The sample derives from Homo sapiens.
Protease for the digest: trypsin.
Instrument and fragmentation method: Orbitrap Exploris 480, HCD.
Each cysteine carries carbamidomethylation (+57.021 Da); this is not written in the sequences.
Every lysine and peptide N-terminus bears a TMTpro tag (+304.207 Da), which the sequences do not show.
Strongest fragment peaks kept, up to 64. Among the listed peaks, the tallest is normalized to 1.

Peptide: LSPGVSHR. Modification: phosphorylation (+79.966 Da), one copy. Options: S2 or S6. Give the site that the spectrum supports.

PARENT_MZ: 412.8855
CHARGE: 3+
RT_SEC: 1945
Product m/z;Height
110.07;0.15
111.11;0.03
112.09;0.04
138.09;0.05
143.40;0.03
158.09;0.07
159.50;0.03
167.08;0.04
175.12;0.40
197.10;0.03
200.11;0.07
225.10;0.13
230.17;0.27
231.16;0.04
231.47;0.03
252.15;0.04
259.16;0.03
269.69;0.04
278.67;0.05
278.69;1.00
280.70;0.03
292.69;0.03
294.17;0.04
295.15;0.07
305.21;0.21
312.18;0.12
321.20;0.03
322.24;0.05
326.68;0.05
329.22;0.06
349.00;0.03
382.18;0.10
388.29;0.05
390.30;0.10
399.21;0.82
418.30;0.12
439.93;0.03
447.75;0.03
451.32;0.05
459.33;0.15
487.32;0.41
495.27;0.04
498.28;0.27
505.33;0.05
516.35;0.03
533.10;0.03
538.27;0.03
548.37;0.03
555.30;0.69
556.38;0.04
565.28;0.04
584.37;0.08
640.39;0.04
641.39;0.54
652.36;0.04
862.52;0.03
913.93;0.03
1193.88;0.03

Compatible with y3 at 399.21, y4 at 498.28 and y5 at 555.30: S2. Not compatible: S6. Site assignment: S2 (LS(+79.97)PGVSHR).

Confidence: confident, 99%
Peak annotations: {"immonium H": 110.07, "immonium R-17": 112.09, "y1-17": 158.09, "y1": 175.12, "internal-SH-28": 197.10, "y3^2+": 200.11, "internal-SH": 225.10, "y2-18": 294.17, "y2-17": 295.15, "intact tag": 305.21, "y2": 312.18, "y6^2+": 326.68, "y3-17": 382.18, "a1": 390.30, "y3": 399.21, "b1": 418.30, "b2-98": 487.32, "y4": 498.28, "y5-17": 538.27, "y5": 555.30, "b3-98": 584.37, "b4-98": 641.39, "y6": 652.36}